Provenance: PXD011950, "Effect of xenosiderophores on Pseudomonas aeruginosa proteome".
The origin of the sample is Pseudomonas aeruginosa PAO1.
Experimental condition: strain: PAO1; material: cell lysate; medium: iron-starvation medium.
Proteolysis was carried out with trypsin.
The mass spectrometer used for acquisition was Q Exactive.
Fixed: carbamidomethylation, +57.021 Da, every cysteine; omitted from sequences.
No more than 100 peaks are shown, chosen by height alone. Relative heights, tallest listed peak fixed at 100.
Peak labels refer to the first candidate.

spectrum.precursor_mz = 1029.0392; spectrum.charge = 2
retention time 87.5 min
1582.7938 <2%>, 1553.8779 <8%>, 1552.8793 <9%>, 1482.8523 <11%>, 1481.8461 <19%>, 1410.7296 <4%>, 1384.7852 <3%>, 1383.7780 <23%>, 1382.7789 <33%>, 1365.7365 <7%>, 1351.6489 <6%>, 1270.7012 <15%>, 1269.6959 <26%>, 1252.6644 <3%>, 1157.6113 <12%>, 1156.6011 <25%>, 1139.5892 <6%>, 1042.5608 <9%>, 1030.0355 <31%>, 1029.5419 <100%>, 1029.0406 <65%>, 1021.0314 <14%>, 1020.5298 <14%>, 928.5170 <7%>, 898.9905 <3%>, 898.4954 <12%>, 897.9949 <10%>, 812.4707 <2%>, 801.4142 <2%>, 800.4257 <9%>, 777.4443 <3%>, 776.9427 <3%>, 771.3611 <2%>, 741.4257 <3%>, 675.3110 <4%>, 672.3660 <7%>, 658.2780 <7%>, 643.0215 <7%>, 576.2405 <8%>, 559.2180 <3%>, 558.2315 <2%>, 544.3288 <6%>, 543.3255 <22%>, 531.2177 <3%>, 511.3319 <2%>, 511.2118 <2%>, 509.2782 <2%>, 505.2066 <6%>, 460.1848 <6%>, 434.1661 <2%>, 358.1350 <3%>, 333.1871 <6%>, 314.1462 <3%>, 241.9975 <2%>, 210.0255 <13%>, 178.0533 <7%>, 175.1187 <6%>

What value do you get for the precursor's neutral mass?
That works out to 2056.064 Da: (m/z − 1.00728) × 2.

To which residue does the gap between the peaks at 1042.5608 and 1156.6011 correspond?
The gap comes to 114.0403. The residue that fits is asparagine (N), residue mass 114.0429.

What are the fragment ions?
175.1187 is y1, 314.1462 is int GNAA, 333.1871 is y3, 358.1350 is int DGNA, 434.1661 is b4, 505.2066 is b5, 543.3255 is y5, 544.3288 is y5 isotope, 558.2315 is b6-H2O, 559.2180 is b6-NH3, 576.2405 is b6, 658.2780 is b7-NH3, 672.3660 is y6, 675.3110 is b7, 741.4257 is y13++, 771.3611 is b8-NH3, 776.9427 is y14++, 777.4443 is y14++ isotope, 800.4257 is y7, 812.4707 is y15++, 897.9949 is y17++, 898.4954 is y17++ isotope, 898.9905 is y17++ 2nd isotope, 928.5170 is y8, 1020.5298 is precursor-NH3++, 1021.0314 is precursor-NH3++ isotope, 1029.0406 is precursor++, 1029.5419 is precursor++ isotope, 1030.0355 is precursor++ 2nd isotope, 1042.5608 is y9, 1139.5892 is y10-NH3, 1156.6011 is y10, 1157.6113 is y10 isotope, 1252.6644 is y11-NH3, 1269.6959 is y11, 1270.7012 is y11 isotope, 1365.7365 is y12-NH3, 1382.7789 is y12, 1383.7780 is y12 isotope, 1384.7852 is y12 2nd isotope, 1481.8461 is y13, 1482.8523 is y13 isotope, 1552.8793 is y14, 1553.8779 is y14 isotope

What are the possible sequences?
1. FDGNAAVLLNNKQEPIGTR (0.99)

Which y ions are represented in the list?
y1, y3, y5, y6, y7, y8, y9, y10, y11, y12, y13, y14, y15 and y17.

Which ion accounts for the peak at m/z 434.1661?
The identity of the m/z 434.1661 peak is b4: the first 4 residues (FDGN), charge 1+.

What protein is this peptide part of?
Large ribosomal subunit protein uL14 (rplN, Q9HWE5), residues 79 to 97.